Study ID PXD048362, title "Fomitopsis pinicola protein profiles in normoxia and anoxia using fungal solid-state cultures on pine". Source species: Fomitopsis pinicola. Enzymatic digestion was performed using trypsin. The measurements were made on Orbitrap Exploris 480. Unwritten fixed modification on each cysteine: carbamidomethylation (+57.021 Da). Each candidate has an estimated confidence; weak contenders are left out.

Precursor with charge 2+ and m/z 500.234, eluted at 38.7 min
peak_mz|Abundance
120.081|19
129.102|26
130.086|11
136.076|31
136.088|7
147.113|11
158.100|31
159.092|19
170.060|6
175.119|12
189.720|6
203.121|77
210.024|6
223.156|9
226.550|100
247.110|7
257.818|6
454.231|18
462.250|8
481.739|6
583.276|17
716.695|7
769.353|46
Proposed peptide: MVWEGSYK
Estimated confidence: confident, 99%
Runners-up: none found
Formula: C46H66N10O13S; Theoretical neutral mass: 998.4532 Da; Explained intensity: 53%; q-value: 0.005; Protein match: FAD/NAD-binding domain-containing protein (FOMPIDRAFT_151478, S8FJK7); Position in protein: 371-378; Precursor neutral mass: 998.453 Da; Order not shown by the fragments: M1-V2, G5-Y7
Peak labels: 129.102 is y1-H2O, 130.086 is y1-NH3, 136.076 is Imm-Y, 147.113 is y1, 159.092 is Imm-W, 203.121 is a2, 454.231 is y4, 583.276 is y5, 769.353 is y6